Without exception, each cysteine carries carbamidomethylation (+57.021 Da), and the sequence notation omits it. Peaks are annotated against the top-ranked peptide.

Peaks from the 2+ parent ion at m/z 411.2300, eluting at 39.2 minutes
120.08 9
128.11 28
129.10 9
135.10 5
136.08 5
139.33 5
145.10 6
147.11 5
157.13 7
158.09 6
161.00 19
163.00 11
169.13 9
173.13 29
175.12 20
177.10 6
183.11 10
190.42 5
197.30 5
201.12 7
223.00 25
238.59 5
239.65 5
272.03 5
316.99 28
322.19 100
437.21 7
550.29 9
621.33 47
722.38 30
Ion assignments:
175.12	y1 +R
322.19	y2 +F
437.21	y3 +D
550.29	y4 +I
621.33	y5 +A
722.38	y6 +T
201.12	b2 +VT
158.09	y1-NH3
183.11	b2-H2O
173.13	a2
120.08	immonium F
Proposed peptide: VTAIDFR
Confidence: 0.99
Alternatives: none found
Modified residues: none; Formula: C37H60N10O11; Backbone bonds with an ion: 6 of 6; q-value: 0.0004; Source protein: Electrogenic aspartate/glutamate antiporter SLC25A13, mitochondrial (SLC25A13, Q9UJS0); Protein positions: 178-184; Observed mass: 820.445 Da

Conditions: Organism of origin: Homo sapiens. Biopsies homogenised in RIPA with inhibitors; pools of five per outcome separated by SDS-PAGE, lanes cut into horizontal slices, in-gel reduction, alkylation and trypsin digestion; nano-UHPLC-MS/MS on Q Exactive HF, label-free. The protease used was trypsin. MS instrument: Q Exactive HF.